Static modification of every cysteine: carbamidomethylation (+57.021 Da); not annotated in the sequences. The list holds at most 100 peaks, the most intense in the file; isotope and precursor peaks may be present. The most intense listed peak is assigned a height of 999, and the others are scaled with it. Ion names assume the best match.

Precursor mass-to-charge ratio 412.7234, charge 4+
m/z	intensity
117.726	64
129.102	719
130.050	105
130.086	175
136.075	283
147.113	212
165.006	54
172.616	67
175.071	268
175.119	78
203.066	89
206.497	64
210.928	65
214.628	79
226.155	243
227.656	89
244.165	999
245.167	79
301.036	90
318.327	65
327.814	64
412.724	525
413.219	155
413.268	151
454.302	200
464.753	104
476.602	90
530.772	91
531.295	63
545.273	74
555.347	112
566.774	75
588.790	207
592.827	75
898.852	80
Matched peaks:
147.11 → y1 +K
244.17 → y2 +P
454.30 → y4 +PL
227.66 → y4^2
555.35 → y5 +T
203.07 → b2 +DS
129.10 → y1-H2O
130.09 → y1-NH3
226.16 → y2-H2O
588.79 → b10-H2O^2
175.07 → a2
412.72 → prec^4
136.08 → immonium Y
245.17 → y2 isotope
Best match: DSVRDYQTKTPLPK (prob. 0.90)
Calculated monoisotopic mass: 1646.8628 Da
Error: +1.0 ppm
Explained intensity: 71%
Bonds covered: 5 of 13
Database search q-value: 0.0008
Precursor neutral mass: 1646.864 Da
Order taken from the database: D1-S2, V3-K9, P11-L12

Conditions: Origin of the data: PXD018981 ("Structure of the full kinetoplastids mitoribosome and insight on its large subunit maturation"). The study covers Leishmania tarentolae and Trypanosoma cruzi cruzi. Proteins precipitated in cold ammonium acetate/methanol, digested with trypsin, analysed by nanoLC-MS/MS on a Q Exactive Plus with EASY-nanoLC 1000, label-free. Protease: trypsin.